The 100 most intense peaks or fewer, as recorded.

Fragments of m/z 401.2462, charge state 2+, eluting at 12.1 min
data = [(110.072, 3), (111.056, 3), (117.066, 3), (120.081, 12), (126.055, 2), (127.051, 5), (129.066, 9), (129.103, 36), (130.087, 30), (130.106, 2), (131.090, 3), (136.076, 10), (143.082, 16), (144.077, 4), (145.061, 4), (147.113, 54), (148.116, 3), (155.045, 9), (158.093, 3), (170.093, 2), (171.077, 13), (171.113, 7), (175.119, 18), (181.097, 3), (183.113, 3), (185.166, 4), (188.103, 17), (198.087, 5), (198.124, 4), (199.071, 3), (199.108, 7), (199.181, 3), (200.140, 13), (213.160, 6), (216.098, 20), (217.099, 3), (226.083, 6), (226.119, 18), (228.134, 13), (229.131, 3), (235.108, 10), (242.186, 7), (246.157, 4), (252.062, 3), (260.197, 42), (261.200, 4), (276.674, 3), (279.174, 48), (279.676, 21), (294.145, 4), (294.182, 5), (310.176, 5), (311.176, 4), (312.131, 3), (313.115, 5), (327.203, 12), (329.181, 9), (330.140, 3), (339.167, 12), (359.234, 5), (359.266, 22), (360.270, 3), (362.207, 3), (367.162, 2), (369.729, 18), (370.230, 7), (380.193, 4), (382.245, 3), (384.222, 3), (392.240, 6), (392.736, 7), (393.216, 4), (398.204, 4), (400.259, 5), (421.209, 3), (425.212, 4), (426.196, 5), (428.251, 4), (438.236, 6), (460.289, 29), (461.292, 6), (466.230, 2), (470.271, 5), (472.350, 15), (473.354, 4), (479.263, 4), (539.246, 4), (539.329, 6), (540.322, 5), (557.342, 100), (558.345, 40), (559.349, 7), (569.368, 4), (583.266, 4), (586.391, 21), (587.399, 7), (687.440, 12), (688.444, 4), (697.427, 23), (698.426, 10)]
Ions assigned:
  147.113 y1 +K
  260.197 y2 +L
  359.266 y3 +V
  472.350 y4 +I
  586.391 y5 +N
  687.440 y6 +T
  216.098 b2 +NT
  330.140 b3 +N
  129.103 y1-H2O
  130.087 y1-NH3
  242.186 y2-H2O
  569.368 y5-NH3
  198.087 b2-H2O
  199.071 b2-NH3
  312.131 b3-H2O
  313.115 b3-NH3
  425.212 b4-H2O
  426.196 b4-NH3
  188.103 a2
  392.240 p-H2O 2+
  392.736 p-NH3 2+
  327.203 int. NIV
  329.181 int. TNI
  428.251 int. TNIV
  130.106 y1-H2O 13C
  131.090 y1-NH3 13C
  148.116 y1 13C
  217.099 b2 13C
  261.200 y2 13C
  360.270 y3 13C
  473.354 y4 13C
  587.399 y5 13C
  688.444 y6 13C
Sequences that fit:
1. NTNIVLK [99%]
PTMs: none
Formula: C35H64N10O11
Error: +2.8 ppm
Bond coverage: 6 of 6
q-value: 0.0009
Precursor neutral mass: 800.478 Da

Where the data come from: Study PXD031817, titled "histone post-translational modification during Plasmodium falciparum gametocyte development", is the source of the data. Taxon: Plasmodium falciparum 3D7. Digestion was done with trypsin. Acquisition was done on Q Exactive Plus.